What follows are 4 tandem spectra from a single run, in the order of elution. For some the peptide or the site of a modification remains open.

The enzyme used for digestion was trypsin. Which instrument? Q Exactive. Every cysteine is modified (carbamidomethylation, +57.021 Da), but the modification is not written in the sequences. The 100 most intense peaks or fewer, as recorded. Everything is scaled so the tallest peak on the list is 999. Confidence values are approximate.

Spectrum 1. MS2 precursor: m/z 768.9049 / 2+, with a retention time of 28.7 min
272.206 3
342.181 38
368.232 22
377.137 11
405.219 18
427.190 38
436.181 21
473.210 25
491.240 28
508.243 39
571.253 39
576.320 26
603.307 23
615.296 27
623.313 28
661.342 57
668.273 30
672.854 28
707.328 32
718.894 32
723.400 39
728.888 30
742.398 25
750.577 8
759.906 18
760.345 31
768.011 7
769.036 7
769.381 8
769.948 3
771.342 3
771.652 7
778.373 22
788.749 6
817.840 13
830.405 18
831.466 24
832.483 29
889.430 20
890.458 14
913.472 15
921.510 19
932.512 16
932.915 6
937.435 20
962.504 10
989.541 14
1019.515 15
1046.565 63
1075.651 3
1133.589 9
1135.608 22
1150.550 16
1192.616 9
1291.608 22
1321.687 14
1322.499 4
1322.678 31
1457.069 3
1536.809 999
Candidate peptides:
1. SKSTSGGTAALGCLVK: 0.90
Cleavages seen: 8 of 15; Observed mass: 1535.795 Da
Explained peaks: 491.240 -> b5+; 576.320 -> y5+; 661.342 -> y14++; 759.906 -> prec-H2O++; 760.345 -> b9-NH3+; 830.405 -> b10-H2O+; 831.466 -> y8+; 932.512 -> y9+; 989.541 -> y10+; 1046.565 -> y11+; 1133.589 -> y12+; 1291.608 -> b14+; 1321.687 -> y14+; 1536.809 -> prec+

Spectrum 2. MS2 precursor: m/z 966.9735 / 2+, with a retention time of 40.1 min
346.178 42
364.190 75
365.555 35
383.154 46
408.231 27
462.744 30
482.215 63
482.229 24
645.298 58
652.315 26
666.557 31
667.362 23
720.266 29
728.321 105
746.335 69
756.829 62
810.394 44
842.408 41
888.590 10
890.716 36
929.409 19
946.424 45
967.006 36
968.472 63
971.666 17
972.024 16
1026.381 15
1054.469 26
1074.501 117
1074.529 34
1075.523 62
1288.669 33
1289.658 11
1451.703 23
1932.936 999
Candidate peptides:
1. [+27.9949]-EPQVYTLPPSREEMTK: 0.40
2. other: 0.60
Observed mass: 1931.932 Da
Explained peaks: 383.154 -> b3+; 482.229 -> b4+; 645.298 -> b5+; 728.321 -> b6-H2O+; 746.335 -> b6+; 842.408 -> b7-NH3+; 1074.529 -> y9+; 1288.669 -> y11+; 1451.703 -> y12+; 1932.936 -> prec+

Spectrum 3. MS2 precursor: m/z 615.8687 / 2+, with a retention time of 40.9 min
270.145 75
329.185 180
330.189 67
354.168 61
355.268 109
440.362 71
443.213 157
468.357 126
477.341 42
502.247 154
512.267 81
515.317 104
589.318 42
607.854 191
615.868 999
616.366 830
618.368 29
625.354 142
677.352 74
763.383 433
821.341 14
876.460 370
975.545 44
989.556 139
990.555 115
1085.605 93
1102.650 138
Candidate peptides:
1. KLIIVASQ[+0.9840]AMR: 0.70
2. other: 0.30
Observed mass: 1229.723 Da
Explained peaks: 355.268 -> b3+; 440.362 -> a4+; 468.357 -> b4+; 615.868 -> prec++; 616.366 -> prec++ M+1; 763.383 -> y7+; 876.460 -> y8+; 989.556 -> y9+; 990.555 -> y9+ M+1; 1085.605 -> y10-NH3+; 1102.650 -> y10+

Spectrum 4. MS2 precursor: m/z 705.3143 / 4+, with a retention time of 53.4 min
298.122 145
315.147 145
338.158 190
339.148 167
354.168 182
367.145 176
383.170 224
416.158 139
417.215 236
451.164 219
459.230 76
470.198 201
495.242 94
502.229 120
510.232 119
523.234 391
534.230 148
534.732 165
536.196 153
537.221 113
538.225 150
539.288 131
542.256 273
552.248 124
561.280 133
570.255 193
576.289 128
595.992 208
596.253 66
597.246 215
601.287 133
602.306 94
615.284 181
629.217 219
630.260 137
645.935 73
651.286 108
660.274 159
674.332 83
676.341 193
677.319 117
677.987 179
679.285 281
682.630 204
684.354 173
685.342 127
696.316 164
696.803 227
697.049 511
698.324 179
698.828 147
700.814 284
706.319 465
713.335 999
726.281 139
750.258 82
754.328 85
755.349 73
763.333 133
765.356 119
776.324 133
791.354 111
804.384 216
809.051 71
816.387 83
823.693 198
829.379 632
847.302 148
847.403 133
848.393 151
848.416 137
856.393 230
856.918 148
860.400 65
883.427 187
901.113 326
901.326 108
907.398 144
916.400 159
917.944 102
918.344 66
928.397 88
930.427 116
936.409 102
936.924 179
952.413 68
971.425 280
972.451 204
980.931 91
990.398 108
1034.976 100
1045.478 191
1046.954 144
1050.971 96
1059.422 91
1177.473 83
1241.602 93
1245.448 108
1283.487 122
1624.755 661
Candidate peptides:
1. WQQGNVFSCSVM[+15.9949]HEALHN[+0.9840]HYTQK: 0.70
2. WQQGNVFSCSVMH[+15.9949]EALHN[+0.9840]HYTQK: 0.20
Observed mass: 2817.228 Da
Explained peaks (top candidate): 298.122 -> b2-NH3+; 315.147 -> b2+; 416.158 -> internal-N[+0.9840]HY; 539.288 -> y4+; 542.256 -> y13+++; 596.253 -> b5-H2O+; 597.246 -> b5-NH3+; 676.341 -> y5+; 685.342 -> a6+; 696.316 -> b6-NH3+; 700.814 -> prec-H2O++++; 713.335 -> b6+; 754.328 -> y12-H2O++; 763.333 -> y12++; 791.354 -> y6+; 847.403 -> y14-H2O++; 856.393 -> y14++; 860.400 -> b7+; 930.427 -> b8-NH3+; 936.409 -> y15++; 936.924 -> b16-H2O++; 971.425 -> y16-NH3++; 1177.473 -> b10-NH3+; 1241.602 -> y10+; 1624.755 -> y13+